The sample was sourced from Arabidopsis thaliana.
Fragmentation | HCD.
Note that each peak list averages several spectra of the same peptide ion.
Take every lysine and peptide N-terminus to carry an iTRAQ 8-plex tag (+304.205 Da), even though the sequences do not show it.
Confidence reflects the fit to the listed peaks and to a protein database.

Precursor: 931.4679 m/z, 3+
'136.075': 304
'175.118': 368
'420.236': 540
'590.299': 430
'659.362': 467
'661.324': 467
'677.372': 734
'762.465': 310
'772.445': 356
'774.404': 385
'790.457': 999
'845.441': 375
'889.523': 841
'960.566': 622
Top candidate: DLGSLVAFEDGTSTSYALASAQER
Confidence in the match: 0.90
Modifications: only the fixed ones
Theoretical neutral mass: 2791.3819 Da
Bond coverage: 9 of 23
Protein: Putative elongation factor TypA-like SVR3, chloroplastic (SVR3, F4K410)
Protein positions: 561-584
Organism: Arabidopsis thaliana
Order taken from the database: L2-S4, F8-Y16, A19-E23
Ions assigned: {"y1": 175.118, "y6": 661.324, "y7": 774.404, "y8": 845.441, "b1": 420.236, "b4": 677.372, "b5": 790.457, "b6": 889.523, "b7": 960.566, "b4-H2O": 659.362, "b5-H2O": 772.445, "a5": 762.465, "Y immonium": 136.075}